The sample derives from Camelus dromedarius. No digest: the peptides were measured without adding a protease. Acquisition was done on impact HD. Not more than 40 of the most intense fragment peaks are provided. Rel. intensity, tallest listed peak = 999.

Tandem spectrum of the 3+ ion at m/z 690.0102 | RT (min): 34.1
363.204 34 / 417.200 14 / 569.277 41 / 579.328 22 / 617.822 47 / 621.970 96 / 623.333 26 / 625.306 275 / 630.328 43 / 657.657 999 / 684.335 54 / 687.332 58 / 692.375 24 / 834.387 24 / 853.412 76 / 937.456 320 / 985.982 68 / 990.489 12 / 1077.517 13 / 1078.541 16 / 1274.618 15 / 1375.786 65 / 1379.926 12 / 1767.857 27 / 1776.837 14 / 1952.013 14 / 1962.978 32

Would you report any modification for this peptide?
None.

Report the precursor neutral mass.
M = (m/z − 1.00728) × 3 = 2067.009 Da.

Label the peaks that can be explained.
363.204 [b4], 417.200 [y4], 617.822 [y11 2+], 625.306 [y17 3+], 657.657 [y18 3+], 684.335 [p-NH3 3+], 834.387 [b8], 853.412 [y15 2+], 937.456 [y17 2+], 985.982 [y18 2+], 990.489 [b9], 1077.517 [b10], 1078.541 [y10], 1776.837 [y16], 1962.978 [b18]

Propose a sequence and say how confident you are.
PPPAPMQDRSPSPRHPDVS, 0.99